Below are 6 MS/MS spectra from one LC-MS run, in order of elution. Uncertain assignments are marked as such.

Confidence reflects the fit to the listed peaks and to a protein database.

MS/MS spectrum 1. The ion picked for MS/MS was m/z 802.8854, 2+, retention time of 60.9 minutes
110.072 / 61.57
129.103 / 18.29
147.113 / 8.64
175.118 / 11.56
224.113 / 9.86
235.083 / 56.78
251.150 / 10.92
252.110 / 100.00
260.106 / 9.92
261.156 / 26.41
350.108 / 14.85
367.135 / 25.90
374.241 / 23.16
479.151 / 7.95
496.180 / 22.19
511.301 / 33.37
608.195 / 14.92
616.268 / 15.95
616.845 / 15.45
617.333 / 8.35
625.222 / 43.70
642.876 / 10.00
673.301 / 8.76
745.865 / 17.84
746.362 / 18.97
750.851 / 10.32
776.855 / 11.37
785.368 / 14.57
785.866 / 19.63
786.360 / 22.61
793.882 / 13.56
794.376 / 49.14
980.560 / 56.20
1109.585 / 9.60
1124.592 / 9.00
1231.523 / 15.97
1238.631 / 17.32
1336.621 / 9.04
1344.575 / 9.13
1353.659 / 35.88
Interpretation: NHDEEPTASIHLNK, very high
Calculated mass: 1603.7590 Da
Fragment matches:
y1: 147.113
y2: 261.156
y3: 374.241
y4: 511.301
y9: 980.560
y10: 1109.585
y11: 1238.631
y12: 1353.659
y13^2: 745.865
b2: 252.110
b3: 367.135
b4: 496.180
b5: 625.222
b11: 1231.523
b11^2: 616.268
y1-H2O: 129.103
y12-NH3: 1336.621
b2-NH3: 235.083
b3-NH3: 350.108
b4-NH3: 479.151
b5-NH3: 608.195
a2: 224.113
prec-H2O^2: 793.882
prec-NH3^2: 794.376
int(IH): 251.150
H immonium: 110.072
y13^2 isotope: 746.362

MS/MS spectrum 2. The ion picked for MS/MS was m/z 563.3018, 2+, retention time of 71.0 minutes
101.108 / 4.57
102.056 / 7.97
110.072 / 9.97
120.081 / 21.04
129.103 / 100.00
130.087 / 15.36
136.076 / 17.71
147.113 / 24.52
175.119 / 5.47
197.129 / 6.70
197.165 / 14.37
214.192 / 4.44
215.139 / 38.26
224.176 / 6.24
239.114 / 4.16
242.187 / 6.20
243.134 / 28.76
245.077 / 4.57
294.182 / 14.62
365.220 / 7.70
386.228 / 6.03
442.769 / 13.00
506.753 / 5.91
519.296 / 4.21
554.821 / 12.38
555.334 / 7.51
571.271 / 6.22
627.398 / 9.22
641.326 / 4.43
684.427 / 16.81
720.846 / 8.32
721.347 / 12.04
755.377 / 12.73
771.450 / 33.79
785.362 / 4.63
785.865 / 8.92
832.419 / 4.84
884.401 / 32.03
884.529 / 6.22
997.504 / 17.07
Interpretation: KIQ[Deamidated]ASTMAFK, very high
Calculated mass: 1124.5900 Da
Fragment matches:
y1: 147.113
y2: 294.182
y3: 365.220
y7: 755.377
y9: 997.504
b2: 242.187
b8: 832.419
y1-H2O: 129.103
y1-NH3: 130.087
b2-H2O: 224.176
a1: 101.108
a2: 214.192
F immonium: 120.081

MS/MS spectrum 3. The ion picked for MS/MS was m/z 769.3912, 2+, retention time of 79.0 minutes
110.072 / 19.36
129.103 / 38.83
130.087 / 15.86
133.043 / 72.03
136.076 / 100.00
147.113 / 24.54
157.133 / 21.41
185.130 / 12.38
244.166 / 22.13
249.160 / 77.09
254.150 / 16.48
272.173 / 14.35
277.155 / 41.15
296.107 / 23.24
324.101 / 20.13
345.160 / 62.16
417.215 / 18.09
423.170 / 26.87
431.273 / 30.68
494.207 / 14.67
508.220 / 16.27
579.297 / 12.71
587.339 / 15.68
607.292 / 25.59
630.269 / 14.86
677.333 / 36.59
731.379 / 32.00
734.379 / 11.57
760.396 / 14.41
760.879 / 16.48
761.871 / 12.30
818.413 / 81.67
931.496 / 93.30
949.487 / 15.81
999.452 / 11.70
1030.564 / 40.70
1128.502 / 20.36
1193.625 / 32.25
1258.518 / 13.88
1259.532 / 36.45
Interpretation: ALC[Carbamidomethyl]YVISGQDQRK, very high
Calculated mass: 1536.7719 Da
Fragment matches:
y1: 147.113
y3: 431.273
y6: 731.379
y7: 818.413
y8: 931.496
y9: 1030.564
y10: 1193.625
y11^2: 677.333
b2: 185.130
b3: 345.160
b4: 508.220
b5: 607.292
y1-H2O: 129.103
y1-NH3: 130.087
a2: 157.133
a5: 579.297
prec-NH3^2: 760.879
int(C[Carbamidomethyl]Y-CO): 296.107
int(C[Carbamidomethyl]Y): 324.101
int(C[Carbamidomethyl]YV): 423.170
C(cam) immonium: 133.043
Y immonium: 136.076

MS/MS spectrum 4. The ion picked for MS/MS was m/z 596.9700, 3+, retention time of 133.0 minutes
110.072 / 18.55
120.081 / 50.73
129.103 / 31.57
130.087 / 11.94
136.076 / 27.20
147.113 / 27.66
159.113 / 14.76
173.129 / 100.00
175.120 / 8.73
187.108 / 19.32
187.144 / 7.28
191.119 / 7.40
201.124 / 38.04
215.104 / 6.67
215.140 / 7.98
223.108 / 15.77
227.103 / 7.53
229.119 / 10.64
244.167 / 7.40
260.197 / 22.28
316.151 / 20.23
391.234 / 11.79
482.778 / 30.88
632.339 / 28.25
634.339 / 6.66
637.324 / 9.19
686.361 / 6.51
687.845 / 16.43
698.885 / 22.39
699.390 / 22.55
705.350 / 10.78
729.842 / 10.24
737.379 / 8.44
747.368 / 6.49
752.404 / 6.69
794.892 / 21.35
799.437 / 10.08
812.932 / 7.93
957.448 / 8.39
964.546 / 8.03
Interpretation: SLN[Deamidated]VTYGGHQVPGSPFK, high
Calculated mass: 1787.8842 Da
Fragment matches:
y1: 147.113
y3: 391.234
y6: 632.339
y12^2: 637.324
y13^2: 687.845
y14^2: 737.379
y15^2: 794.892
b2: 201.124
b3: 316.151
y1-H2O: 129.103
y1-NH3: 130.087
a2: 173.129
int(N[Deamidated]V-CO): 187.108
int(N[Deamidated]V): 215.104
int(LN[Deamidated]): 229.119
H immonium: 110.072
F immonium: 120.081
Y immonium: 136.076

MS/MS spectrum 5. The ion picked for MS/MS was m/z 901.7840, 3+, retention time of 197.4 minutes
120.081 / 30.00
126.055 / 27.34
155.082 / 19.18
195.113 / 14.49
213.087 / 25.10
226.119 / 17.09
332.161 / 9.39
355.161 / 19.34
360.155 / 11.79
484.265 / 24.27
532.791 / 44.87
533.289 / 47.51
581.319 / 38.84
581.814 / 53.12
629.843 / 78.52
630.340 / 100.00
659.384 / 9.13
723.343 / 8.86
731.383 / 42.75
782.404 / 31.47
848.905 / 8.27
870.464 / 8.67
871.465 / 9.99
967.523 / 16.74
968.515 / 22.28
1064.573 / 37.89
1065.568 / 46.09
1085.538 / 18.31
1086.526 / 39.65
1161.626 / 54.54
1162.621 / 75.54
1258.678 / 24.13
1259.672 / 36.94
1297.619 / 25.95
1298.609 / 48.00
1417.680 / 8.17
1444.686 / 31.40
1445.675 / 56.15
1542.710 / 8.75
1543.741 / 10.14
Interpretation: VREAFQPQEPDFPPPPPDLEQ[Deamidated]LR, high or VREAFQPQ[Deamidated]EPDFPPPPPDLEQLR, very low
Calculated mass: 2702.3340 Da
Fragment matches for the first candidate:
y5: 659.384
y7: 871.465
y8: 968.515
y9: 1065.568
y9^2: 533.289
y10: 1162.621
y10^2: 581.814
y11: 1259.672
y11^2: 630.340
b6: 731.383
b9: 1085.538
b11: 1297.619
b12: 1444.686
int(PP): 195.113
int(PD): 213.087
int(QP): 226.119
int(PDF): 360.155
F immonium: 120.081

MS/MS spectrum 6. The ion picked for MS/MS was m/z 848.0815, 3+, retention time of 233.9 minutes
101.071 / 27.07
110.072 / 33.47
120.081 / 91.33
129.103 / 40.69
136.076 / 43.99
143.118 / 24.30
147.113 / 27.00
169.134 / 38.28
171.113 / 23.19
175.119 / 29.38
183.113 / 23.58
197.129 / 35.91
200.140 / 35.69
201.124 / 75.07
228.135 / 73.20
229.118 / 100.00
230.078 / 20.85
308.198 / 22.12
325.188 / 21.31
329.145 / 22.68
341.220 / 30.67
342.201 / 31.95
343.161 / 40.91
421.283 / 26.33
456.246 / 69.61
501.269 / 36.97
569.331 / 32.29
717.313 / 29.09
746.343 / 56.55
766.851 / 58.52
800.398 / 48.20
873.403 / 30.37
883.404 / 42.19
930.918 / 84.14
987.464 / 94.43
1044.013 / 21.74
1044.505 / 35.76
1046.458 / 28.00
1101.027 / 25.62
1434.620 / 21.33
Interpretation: LDINLLDNVVNC[Carbamidomethyl]LYHGEGAQQ[Deamidated]R, low or LDINLLDNVVNC[Carbamidomethyl]LYHGEGAQ[Deamidated]QR, low
Fragment matches for the first candidate:
y1: 175.119
y7: 746.343
y8: 883.404
y9: 1046.458
y12^2: 717.313
y13^2: 766.851
y15^2: 873.403
y16^2: 930.918
y17^2: 987.464
y18^2: 1044.013
y19^2: 1101.027
b2: 229.118
b3: 342.201
b4: 456.246
b5: 569.331
a2: 201.124
int(IN-CO): 200.140
int(IN): 228.135
int(DN): 230.078
int(DNV): 329.145
int(INL): 341.220
int(DIN): 343.161
Q immonium: 101.071
H immonium: 110.072
Y immonium: 136.076

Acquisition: The sample is from Homo sapiens. The sample: material: cells; extract: HLA class I bound peptides (immunoprecipitation); fraction: SCX fraction 2. Fragmentation type: HCD.